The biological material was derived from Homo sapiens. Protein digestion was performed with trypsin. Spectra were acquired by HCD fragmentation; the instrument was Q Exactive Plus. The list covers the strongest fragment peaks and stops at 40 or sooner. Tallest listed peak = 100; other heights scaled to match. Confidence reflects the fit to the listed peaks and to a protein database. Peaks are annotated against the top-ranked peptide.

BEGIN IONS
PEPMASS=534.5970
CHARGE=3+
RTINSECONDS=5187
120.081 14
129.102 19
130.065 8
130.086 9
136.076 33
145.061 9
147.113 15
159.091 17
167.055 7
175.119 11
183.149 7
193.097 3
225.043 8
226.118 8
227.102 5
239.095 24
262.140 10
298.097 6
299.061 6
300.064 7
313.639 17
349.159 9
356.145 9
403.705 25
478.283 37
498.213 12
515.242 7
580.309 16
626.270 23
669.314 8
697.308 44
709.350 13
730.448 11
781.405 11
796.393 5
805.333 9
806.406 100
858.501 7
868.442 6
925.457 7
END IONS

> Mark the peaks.
175.119 → y1
580.309 → y4
709.350 → y5
806.406 → y6
403.705 → y6^2
298.097 → b2
498.213 → b4
626.270 → b5
313.639 → b5^2
697.308 → b6
349.159 → b6^2
669.314 → a6
227.102 → internal PE
356.145 → internal PEE
136.076 → imm. Y

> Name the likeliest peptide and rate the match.
HC[+57.0215]SLQAVPEEIYR 99%

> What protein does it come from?
Protein scribble homolog (SCRIB, Q14160), residues 21 to 33.

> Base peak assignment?
m/z: 806.406 | Ion: y6 | Description: the last 6 residues (PEEIYR), charge 1+